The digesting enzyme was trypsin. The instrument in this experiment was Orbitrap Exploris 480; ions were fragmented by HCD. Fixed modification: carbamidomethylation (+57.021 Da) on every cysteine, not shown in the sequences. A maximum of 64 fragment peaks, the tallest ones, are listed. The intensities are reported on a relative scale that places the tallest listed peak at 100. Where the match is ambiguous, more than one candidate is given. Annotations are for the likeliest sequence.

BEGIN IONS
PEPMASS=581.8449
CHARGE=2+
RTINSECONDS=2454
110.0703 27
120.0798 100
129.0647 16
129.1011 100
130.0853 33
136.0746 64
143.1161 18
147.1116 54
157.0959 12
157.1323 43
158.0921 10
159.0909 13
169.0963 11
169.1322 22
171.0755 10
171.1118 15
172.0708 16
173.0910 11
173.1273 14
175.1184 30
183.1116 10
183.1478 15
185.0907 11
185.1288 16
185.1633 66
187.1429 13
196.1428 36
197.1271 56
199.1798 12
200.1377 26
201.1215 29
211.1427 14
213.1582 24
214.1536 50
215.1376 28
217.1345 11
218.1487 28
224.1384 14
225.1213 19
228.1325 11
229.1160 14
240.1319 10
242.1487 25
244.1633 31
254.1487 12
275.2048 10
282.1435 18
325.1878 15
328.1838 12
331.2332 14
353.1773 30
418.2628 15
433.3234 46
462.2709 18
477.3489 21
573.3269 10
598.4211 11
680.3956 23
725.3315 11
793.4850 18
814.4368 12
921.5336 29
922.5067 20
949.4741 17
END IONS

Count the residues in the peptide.
It contains 11 residues.

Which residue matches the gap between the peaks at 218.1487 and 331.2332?
A residue mass of 113.0841, that of leucine or isoleucine (L/I), matches the observed gap of 113.0845.

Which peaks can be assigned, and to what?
{"y1-H2O": 129.1011, "y1-NH3": 130.0853, "imm. Y": 136.0746, "y1": 147.1116, "y2-H2O": 200.1377, "y2-NH3": 201.1215, "a2": 214.1536, "y2": 218.1487, "b2-H2O": 224.1384, "b2-NH3": 225.1213, "b2": 242.1487, "b3-NH3": 282.1435, "y3": 331.2332, "b4-NH3": 353.1773, "y4": 418.2628, "precursor-NH3++": 573.3269, "y6": 680.3956, "y7": 793.4850, "b8-H2O": 814.4368, "y9": 921.5336}

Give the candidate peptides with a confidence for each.
QLGALVYSLAK (99%)